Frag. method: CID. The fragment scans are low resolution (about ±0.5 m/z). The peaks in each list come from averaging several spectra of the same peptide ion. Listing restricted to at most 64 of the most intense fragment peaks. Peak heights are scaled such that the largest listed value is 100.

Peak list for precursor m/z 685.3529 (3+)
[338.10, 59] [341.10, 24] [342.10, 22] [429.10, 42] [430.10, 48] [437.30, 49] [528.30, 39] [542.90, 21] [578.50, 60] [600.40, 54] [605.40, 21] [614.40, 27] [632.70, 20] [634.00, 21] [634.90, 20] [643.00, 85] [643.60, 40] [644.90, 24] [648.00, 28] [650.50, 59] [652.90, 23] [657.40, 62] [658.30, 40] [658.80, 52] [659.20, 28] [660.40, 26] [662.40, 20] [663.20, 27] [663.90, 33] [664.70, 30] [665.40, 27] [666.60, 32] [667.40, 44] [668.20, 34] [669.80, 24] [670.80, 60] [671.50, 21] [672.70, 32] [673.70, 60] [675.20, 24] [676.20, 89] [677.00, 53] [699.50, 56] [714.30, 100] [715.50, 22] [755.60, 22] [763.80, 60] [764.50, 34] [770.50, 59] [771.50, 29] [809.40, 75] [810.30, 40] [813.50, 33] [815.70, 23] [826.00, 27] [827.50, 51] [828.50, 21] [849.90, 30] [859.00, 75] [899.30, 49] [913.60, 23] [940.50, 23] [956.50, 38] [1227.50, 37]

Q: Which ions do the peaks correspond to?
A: {"y5": 714.30, "y10++": 643.00, "b14++": 809.40, "b15++": 859.00, "b6": 657.40, "b12++": 670.80, "y9++": 578.50, "y12++": 763.80, "b7": 770.50, "y2": 338.10, "y11++": 699.50, "y4": 600.40, "y6": 827.50, "y3": 437.30, "b5": 528.30, "y7": 956.50, "y13++": 813.50, "b15-H2O++": 849.90, "b7 13C": 771.50, "b11++": 614.40, "y15++": 913.60, "b16++": 940.50, "y10-H2O++": 634.00, "b11-H2O++": 605.40, "y8++": 542.90, "y6 13C": 828.50}

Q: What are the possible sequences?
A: IDSLVELEAQEINYVYR (prob. 0.99)

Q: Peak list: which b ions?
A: b5, b6, b7, b11, b12, b14, b15 and b16.

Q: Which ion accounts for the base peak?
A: Identity of m/z 714.30: y5 - the last 5 residues (NYVYR), charge 1+.

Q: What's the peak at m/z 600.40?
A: The ion observed at m/z 600.40 is y4. It represents the last 4 residues (YVYR), charge 1+.

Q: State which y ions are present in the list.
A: y2, y3, y4, y5, y6, y7, y8, y9, y10, y11, y12, y13 and y15.